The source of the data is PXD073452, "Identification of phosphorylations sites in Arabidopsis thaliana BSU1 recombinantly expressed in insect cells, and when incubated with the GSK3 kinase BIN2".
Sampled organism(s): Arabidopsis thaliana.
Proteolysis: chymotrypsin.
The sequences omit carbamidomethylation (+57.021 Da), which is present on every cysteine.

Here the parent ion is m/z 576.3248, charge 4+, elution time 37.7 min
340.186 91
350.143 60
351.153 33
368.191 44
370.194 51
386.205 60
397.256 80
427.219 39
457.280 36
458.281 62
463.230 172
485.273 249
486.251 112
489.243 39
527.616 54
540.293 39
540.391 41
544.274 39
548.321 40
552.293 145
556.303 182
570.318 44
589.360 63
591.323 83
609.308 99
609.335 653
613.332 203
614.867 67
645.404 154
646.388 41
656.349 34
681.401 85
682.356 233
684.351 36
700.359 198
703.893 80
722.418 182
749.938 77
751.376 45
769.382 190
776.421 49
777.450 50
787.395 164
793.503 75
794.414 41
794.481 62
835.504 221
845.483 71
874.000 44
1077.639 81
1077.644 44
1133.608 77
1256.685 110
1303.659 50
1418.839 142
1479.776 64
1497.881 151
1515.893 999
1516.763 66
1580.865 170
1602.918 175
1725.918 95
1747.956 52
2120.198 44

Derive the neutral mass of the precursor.
Computed: 2301.270 Da. Method: (m/z − 1.00728) × 4.

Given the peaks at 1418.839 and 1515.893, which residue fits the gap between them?
The gap equals 97.054 and corresponds to proline (P), which has a residue mass of 97.053.

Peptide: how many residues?
21 amino acid residues.

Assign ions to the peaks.
y3 (397.256), y5 (609.335), y6 (722.418), y7 (835.504), y9 (1077.644), y11++ (645.404), y12 (1418.839), y13 (1515.893), y14 (1602.918), y15++ (845.483), y16++ (874.000), b3 (386.205), b4 (485.273), b5 (556.303), b6 (613.332), b7 (700.359), b8 (787.395), b15 (1580.865), y5-H2O (591.323), y13-H2O (1497.881), y13-NH3++ (749.938), b3-H2O (368.191), b7-H2O (682.356), b8-H2O (769.382), a4 (457.280), internal-PEL (340.186), internal-SPEL (427.219), internal-IPDH (463.230)

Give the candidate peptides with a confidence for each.
KQEVAGSSPELVNKLIPDHIK, confident, 99%

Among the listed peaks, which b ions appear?
b3, b4, b5, b6, b7, b8 and b15.